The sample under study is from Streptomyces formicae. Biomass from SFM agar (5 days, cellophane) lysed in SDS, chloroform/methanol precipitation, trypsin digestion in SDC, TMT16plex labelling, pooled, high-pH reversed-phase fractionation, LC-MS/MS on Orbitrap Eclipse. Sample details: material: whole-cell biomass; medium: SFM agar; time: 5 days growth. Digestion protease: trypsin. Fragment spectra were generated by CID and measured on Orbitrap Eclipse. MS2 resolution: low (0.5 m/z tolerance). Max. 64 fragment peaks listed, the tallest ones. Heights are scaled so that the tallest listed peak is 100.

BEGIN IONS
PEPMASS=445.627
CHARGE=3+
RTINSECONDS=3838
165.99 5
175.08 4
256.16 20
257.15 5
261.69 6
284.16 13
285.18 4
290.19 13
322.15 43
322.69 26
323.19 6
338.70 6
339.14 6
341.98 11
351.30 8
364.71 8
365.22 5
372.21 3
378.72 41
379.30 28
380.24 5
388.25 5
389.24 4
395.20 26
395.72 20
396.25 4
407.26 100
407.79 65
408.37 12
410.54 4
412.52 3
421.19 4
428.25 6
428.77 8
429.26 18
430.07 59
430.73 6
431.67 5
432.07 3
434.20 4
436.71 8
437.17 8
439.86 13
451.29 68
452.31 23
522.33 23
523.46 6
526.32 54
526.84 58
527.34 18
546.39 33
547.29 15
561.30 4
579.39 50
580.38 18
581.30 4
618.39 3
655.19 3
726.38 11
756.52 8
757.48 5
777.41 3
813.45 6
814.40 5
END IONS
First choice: [TMTpro]-QLPLGAK[TMTpro] - probable
Mods: a TMTpro tag on the N-terminus and a TMTpro tag on K7
Order taken from the database: Q1-L2, P3-L4
What each peak is:
- y1+, 451.29
- y2+, 522.33
- y3+, 579.39
- y3++, 290.19
- y5++, 395.20
- b2+, 546.39
- b4+, 756.52
- b4++, 378.72
- b5+, 813.45
- b5++, 407.26
- precursor-H2O+++, 439.86
- y1+ iso1, 452.31
- y2+ iso1, 523.46
- b2+ iso1, 547.29
- y3+ iso1, 580.38
- b4+ iso1, 757.48